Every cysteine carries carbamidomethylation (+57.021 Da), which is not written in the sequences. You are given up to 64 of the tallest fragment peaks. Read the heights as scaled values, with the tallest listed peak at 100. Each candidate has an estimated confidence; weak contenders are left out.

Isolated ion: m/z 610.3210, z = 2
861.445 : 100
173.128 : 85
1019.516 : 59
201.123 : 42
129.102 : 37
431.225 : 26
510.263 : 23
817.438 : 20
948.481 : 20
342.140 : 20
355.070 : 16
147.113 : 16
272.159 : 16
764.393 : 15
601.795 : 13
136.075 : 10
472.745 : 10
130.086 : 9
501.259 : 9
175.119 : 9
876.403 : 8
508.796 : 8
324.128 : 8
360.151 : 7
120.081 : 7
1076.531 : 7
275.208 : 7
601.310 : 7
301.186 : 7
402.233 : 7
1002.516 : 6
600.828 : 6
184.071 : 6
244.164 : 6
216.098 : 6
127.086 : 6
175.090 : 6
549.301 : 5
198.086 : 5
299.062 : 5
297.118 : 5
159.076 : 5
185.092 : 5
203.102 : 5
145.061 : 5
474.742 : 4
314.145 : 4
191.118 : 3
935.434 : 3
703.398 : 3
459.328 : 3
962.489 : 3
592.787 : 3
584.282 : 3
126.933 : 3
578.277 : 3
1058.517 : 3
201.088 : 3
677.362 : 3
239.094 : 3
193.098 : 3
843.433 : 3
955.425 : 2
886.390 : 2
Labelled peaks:
147.113: y1
275.208: y2
459.328: y4
703.398: y6
817.438: y7
948.481: y8
474.742: y8^2
1019.516: y9
510.263: y9^2
201.123: b2
272.159: b3
129.102: y1-18
130.086: y1-17
501.259: y9-18^2
173.128: a2
244.164: a3
601.310: precursor-18^2
201.088: internal EA
ID: SIAMNDEAIKK - 0.99
Error: -0.3 ppm
Backbone bonds with an ion: 7 of 10
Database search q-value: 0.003
Precursor neutral mass: 1218.627 Da

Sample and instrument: The enzyme used for digestion was trypsin. Fragmentation was carried out by HCD.